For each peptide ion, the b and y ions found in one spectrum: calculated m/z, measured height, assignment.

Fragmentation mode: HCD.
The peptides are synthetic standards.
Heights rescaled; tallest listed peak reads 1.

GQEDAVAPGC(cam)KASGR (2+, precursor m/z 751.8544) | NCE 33
186.087, 0.14 <b2>
232.140, 0.01 <y2>
315.130, 0.05 <b3>
319.172, 0.02 <y3>
390.210, 0.05 <y4>
416.708, 0.09 <y8(2+)>
430.157, 0.05 <b4>
452.227, 0.08 <y9(2+)>
501.194, 0.13 <b5>
501.761, 0.02 <y10(2+)>
518.305, 0.02 <y5>
537.280, 0.02 <y11(2+)>
594.793, 0.04 <y12(2+)>
600.262, 0.06 <b6>
659.314, 0.07 <y13(2+)>
671.299, 0.02 <b7>
735.357, 0.06 <y7>
832.409, 1.00 <y8>
903.447, 0.72 <y9>
1002.515, 0.22 <y10>
1073.552, 0.10 <y11>
1188.579, 0.07 <y12>
1317.622, 0.08 <y13>

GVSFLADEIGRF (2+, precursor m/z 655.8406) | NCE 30
157.097, 0.15 <b2>
166.086, 0.33 <y1>
244.129, 0.21 <b3>
322.187, 0.05 <y2>
379.209, 0.23 <y3>
391.198, 0.10 <b4>
492.293, 0.15 <y4>
504.282, 0.04 <b5>
621.336, 0.23 <y5>
736.362, 0.47 <y6>
807.400, 1.00 <y7>
920.484, 0.47 <y8>
1067.552, 0.15 <y9>
1154.584, 0.21 <y10>

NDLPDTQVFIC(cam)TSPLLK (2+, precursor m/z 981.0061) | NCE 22
147.113, 0.03 <y1>
230.077, 0.21 <b2>
260.197, 0.03 <y2>
343.161, 0.46 <b3>
440.214, 0.02 <b4>
470.334, 0.14 <y4>
555.241, 0.01 <b5>
557.366, 0.07 <y5>
656.289, 0.04 <b6>
658.413, 0.05 <y6>
784.347, 0.07 <b7>
809.929, 1.00 <y14(2+)>
818.444, 0.23 <y7>
866.471, 0.18 <y15(2+)>
883.416, 0.12 <b8>
931.528, 0.12 <y8>
1030.484, 0.05 <b9>
1078.597, 0.27 <y9>
1143.568, 0.06 <b10>
1177.665, 0.12 <y10>
1305.724, 0.06 <y11>
1404.646, 0.01 <b12>
1406.771, 0.03 <y12>
1491.678, 0.02 <b13>
1521.798, 0.03 <y13>
1618.851, 0.36 <y14>

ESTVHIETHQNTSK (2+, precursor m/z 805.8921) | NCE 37
147.113, 0.24 <y1>
234.145, 0.56 <y2>
318.130, 0.40 <b3>
335.193, 0.28 <y3>
449.235, 0.52 <y4>
517.749, 0.15 <b9(2+)>
554.257, 0.72 <b5>
577.294, 0.29 <y5>
597.797, 0.44 <y10(2+)>
667.341, 0.29 <b6>
714.353, 0.30 <y6>
815.401, 0.39 <y7>
944.443, 1.00 <y8>
1057.527, 0.75 <y9>
1194.586, 0.51 <y10>

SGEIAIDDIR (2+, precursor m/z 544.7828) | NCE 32
145.061, 0.24 <b2>
175.119, 0.10 <y1>
274.103, 0.71 <b3>
288.203, 0.55 <y2>
387.187, 0.07 <b4>
403.230, 0.10 <y3>
458.225, 0.07 <b5>
518.257, 0.22 <y4>
631.341, 0.43 <y5>
702.378, 1.00 <y6>
815.462, 0.33 <y7>
944.505, 0.02 <y8>
1001.526, 0.01 <y9>

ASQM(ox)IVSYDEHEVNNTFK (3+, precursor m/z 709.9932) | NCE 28
147.113, 0.07 <y1>
159.076, 0.06 <b2>
287.135, 0.08 <b3>
294.181, 0.07 <y2>
395.229, 0.03 <y3>
434.170, 0.18 <b4>
494.746, 0.11 <y8(2+)>
509.272, 0.02 <y4>
547.254, 0.07 <b5>
559.267, 0.14 <y9(2+)>
616.781, 0.09 <y10(2+)>
623.315, 0.09 <y5>
646.323, 0.03 <b6>
698.312, 0.29 <y11(2+)>
722.383, 0.10 <y6>
741.828, 0.84 <y12(2+)>
791.363, 1.00 <y13(2+)>
847.905, 0.54 <y14(2+)>
851.426, 0.14 <y7>
921.422, 0.42 <y15(2+)>
985.452, 0.03 <y16(2+)>
988.485, 0.08 <y8>
1117.527, 0.05 <y9>
1232.554, 0.06 <y10>
1395.618, 0.03 <y11>
1482.650, 0.09 <y12>
1581.718, 0.03 <y13>

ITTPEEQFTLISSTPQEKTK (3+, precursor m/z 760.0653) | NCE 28
147.113, 0.02 <y1>
215.139, 0.18 <b2>
248.160, 0.01 <y2>
253.153, 0.02 <y4(2+)>
365.708, 0.04 <y6(2+)>
376.255, 0.02 <y3>
503.264, 0.04 <y9(2+)>
559.806, 0.02 <y10(2+)>
666.872, 0.02 <y12(2+)>
730.409, 0.24 <y6>
740.406, 0.02 <y13(2+)>
804.436, 0.05 <y14(2+)>
831.457, 0.06 <y7>
868.957, 0.13 <y15(2+)>
918.489, 0.12 <y8>
933.478, 0.05 <y16(2+)>
946.452, 0.02 <b8>
982.005, 1.00 <y17(2+)>
1005.521, 0.32 <y9>
1032.528, 0.40 <y18(2+)>
1083.052, 0.13 <y19(2+)>
1118.605, 0.14 <y10>
1231.689, 0.04 <y11>
1332.737, 0.05 <y12>
1479.805, 0.01 <y13>